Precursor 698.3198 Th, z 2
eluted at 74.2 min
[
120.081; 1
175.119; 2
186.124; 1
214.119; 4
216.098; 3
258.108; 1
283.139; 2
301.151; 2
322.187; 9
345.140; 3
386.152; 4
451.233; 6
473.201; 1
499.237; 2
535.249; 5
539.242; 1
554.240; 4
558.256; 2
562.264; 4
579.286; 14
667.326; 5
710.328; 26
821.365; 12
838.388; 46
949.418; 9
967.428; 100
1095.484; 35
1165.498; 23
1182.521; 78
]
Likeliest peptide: [Carbamyl]-GISQEQMQEFR [0.85]
Modified residues: carbamylation on the N-terminus
Theoretical neutral mass: 1394.6249 Da
Precursor mass error: +0.1 ppm
Intensity explained: 95%
Bonds covered: 9 of 10
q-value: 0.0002
Source protein: Alpha-actinin-4 (ACTN4, O43707)
Measured neutral mass: 1394.625 Da
Residues whose order the peaks leave open: G1-I2
Peak labels:
120.081  F immonium
175.119  y1
186.124  a2
214.119  b2
216.098  int. SQ
258.108  int. QE
283.139  b3-H2O
301.151  b3
322.187  y2
345.140  int. SQE
451.233  y3
473.201  int. SQEQ
539.242  y8-H2O 2+
558.256  b5
562.264  y4-NH3
579.286  y4
710.328  y5
821.365  y6-NH3
838.388  y6
949.418  y7-H2O
967.428  y7
1095.484  y8
1165.498  y9-NH3
1182.521  y9

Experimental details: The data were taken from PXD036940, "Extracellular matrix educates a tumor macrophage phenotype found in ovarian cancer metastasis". The sample was obtained from Homo sapiens. Conditions of this sample: clinical group: ovarian cancer metastasis; extract: ECM enrichment, urea solubilization, trypsin digest. Peptides were produced with trypsin as the protease. What were the spectra measured on? Q Exactive.